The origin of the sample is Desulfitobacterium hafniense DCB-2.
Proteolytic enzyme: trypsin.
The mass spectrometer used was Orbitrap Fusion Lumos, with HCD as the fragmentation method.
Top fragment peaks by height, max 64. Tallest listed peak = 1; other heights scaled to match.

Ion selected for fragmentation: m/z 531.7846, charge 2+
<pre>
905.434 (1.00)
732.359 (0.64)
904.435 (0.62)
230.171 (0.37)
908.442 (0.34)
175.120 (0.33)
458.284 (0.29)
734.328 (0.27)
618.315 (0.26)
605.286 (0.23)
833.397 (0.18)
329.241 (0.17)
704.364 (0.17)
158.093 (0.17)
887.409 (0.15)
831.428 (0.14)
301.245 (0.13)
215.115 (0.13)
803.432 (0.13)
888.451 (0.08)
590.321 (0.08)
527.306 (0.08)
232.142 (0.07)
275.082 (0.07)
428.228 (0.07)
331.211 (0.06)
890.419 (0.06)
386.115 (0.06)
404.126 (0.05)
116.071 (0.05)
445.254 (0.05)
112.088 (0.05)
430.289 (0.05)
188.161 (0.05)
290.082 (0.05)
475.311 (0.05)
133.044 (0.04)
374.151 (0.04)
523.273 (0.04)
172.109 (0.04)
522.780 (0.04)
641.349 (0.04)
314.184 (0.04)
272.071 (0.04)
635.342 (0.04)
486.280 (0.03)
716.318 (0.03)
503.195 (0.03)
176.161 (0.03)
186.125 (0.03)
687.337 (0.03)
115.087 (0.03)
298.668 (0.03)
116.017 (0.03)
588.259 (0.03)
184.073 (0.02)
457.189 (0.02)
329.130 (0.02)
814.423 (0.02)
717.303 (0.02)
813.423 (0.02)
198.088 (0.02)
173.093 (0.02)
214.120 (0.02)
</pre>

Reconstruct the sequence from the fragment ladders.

A neutral mass of 1061.555 Da follows from the precursor at m/z 531.7846 with charge 2+.

y ladder (C-terminus first), start = water + proton (19.018):
y1 175.120: +156.102 = R
y2 232.142: +57.022 = G
y3 331.211: +99.069 = V
y4 445.254: +114.043 = N
y5 605.286: +160.032 = C(+57.02)
y6 734.328: +129.042 = E
Final y -> MH+: 328.23 = V with the terminal +229.16

b ions, from the N-terminus, starting at a proton (1.007):
b1 329.241: +328.234 = V with the terminal +229.16
b2 458.284: +129.043 = E
b3 618.315: +160.031 = C(+57.02)
b4 732.359: +114.044 = N
b5 831.428: +99.069 = V
b6 888.451: +57.023 = G
From: last b ion; to: whole peptide (MH+ - H2O); difference: 156.10 = R

For the matched peptide, (tmt)-VEC(cam)NVGR, the calculated mass is 1061.549 Da.

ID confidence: high, 99%
Annotated peaks: 732.359 = b4 | 230.171 = intact tag | 175.120 = y1 | 458.284 = b2 | 734.328 = y6 | 618.315 = b3 | 605.286 = y5 | 329.241 = b1 | 704.364 = a4 | 158.093 = y1-NH3 | 831.428 = b5 | 301.245 = a1 | 215.115 = y2-NH3 | 803.432 = a5 | 888.451 = b6 | 590.321 = a3 | 232.142 = y2 | 275.082 = C(cam)N internal | 428.228 = y4-NH3 | 331.211 = y3 | 386.115 = EC(cam)N-H2O internal | 404.126 = EC(cam)N internal | 445.254 = y4 | 112.088 = imm(R-NH3) | 430.289 = a2 | 290.082 = EC(cam) internal | 133.044 = imm(C(cam)) | 374.151 = C(cam)NV internal | 523.273 = precursor-NH3++ | 522.780 = precursor-H2O++ | 314.184 = y3-NH3 | 272.071 = EC(cam)-H2O internal | 716.318 = y6-H2O | 503.195 = EC(cam)NV internal | 186.125 = NV-CO internal | 588.259 = y5-NH3 | 814.423 = b5-H2O M+1 | 717.303 = y6-NH3 | 813.423 = b5-H2O | 214.120 = NV internal